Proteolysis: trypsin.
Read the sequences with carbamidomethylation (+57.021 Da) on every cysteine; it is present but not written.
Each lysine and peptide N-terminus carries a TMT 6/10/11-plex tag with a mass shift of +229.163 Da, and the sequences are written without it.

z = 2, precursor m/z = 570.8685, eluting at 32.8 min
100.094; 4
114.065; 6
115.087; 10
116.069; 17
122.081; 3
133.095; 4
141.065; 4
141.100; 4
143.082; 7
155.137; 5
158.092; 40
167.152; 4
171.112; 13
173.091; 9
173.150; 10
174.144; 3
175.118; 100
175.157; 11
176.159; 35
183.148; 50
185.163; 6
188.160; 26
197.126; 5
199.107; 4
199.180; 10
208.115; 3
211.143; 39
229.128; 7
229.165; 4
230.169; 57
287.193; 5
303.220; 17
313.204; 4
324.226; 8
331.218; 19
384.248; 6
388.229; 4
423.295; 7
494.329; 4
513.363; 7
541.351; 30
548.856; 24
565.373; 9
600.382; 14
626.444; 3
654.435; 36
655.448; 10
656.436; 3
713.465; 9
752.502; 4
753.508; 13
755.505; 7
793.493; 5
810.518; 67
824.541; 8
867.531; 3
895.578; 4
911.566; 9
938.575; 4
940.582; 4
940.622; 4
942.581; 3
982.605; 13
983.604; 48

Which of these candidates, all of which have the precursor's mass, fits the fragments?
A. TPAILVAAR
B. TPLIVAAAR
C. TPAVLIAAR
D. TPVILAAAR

B.

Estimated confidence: 99%
Peaks accounted for: 115.087 int(AA-CO); 143.082 int(AA); 158.092 y1-NH3; 171.112 int(VA); 175.118 y1; 183.148 int(PL-CO); 211.143 int(PL); 229.128 y2-NH3; 230.169 tag ion; 303.220 a1; 324.226 int(PLI); 331.218 b1; 388.229 y4; 423.295 int(PLIV); 494.329 int(PLIVA); 513.363 a3; 541.351 b3; 565.373 int(PLIVAA); 600.382 y6; 626.444 a4; 654.435 b4; 713.465 y7; 753.508 b5; 793.493 y8-NH3; 810.518 y8; 824.541 b6; 895.578 b7